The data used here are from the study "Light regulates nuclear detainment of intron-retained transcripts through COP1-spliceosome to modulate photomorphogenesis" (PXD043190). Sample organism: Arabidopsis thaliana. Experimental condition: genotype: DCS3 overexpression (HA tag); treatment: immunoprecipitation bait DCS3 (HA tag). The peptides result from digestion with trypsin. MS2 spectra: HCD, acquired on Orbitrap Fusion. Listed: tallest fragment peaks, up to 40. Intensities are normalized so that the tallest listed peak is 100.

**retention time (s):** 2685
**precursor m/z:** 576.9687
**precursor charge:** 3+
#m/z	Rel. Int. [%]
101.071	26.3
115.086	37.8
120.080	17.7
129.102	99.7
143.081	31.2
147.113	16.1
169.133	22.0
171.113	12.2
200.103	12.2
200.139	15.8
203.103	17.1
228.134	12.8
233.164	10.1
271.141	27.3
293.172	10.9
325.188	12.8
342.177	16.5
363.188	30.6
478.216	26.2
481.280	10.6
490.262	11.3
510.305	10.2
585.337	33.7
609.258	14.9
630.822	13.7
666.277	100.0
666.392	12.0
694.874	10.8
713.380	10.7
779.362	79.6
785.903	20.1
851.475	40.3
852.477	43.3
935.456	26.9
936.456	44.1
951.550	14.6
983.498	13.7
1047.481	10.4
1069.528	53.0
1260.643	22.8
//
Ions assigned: 147.113 -> y1 | 363.188 -> y3 | 478.216 -> y4 | 609.258 -> y5 | 666.277 -> y6 | 779.362 -> y7 | 935.456 -> y9 | 143.081 -> b2 | 271.141 -> b3 | 342.177 -> b4 | 666.392 -> b7 | 851.475 -> b9 | 129.102 -> y1-H2O | 325.188 -> b7-NH3++ | 115.086 -> a2 | 171.113 -> internal LG | 200.103 -> internal AQ | 200.139 -> internal AK | 228.134 -> internal VQ | 481.280 -> internal PVQGV | 101.071 -> imm Q | 852.477 -> b9 isotope
Best match: AAQAKPVQGVLGMDSEK, probability 99%
Formula: C73H125N21O25S
Calculated mass: 1727.8876 Da
Intensity explained: 67%
Precursor neutral mass: 1727.884 Da
Stretches of unproven order: K5-V7, S15-E16